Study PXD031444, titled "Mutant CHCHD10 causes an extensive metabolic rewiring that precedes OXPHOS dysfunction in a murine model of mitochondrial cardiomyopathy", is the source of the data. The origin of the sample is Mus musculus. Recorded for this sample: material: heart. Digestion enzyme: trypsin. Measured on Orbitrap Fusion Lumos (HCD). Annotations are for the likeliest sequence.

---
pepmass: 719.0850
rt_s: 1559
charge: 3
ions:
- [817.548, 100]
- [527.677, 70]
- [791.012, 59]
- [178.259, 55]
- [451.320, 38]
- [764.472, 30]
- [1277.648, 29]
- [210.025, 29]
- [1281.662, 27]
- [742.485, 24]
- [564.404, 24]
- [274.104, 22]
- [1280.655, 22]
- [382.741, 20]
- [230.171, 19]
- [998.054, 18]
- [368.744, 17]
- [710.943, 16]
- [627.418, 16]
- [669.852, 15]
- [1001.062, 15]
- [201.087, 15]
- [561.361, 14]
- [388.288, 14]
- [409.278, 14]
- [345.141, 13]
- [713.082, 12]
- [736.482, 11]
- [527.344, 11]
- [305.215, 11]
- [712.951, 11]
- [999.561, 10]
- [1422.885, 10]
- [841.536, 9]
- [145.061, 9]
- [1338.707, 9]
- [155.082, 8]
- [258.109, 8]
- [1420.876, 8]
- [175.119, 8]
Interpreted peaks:
451.320 y1 +K(tmtpro)
564.404 y2 +L
817.548 y5 +PGV
409.278 y5++
742.485 y8++ +PK(tmtpro)H
791.012 y9++ +P
841.536 y10++ +T
145.061 b2 +SG
274.104 b3 +E
345.141 b4 +A
1338.707 b10
669.852 b10++
713.082 prec-H2O+++
155.082 internal PG
201.087 internal EA
258.109 internal GEA
627.418 internal PPK(tmtpro)
764.472 internal PPK(tmtpro)H
305.215 intact tag
Likeliest peptide: SGEAETPPK(tmtpro)HPGVLK(tmtpro) - very strong, 99%
Mods: a TMTpro tag on K9 and a TMTpro tag on K15 | Theoretical neutral mass: 2154.2294 Da | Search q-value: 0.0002 | Protein match: BAG family molecular chaperone regulator 3 (Bag3, Q9JLV1) | Position in protein: 415-429 | Protein's organism: Mus musculus | Residues whose order the peaks leave open: S1-G2, P8-H10, P11-V13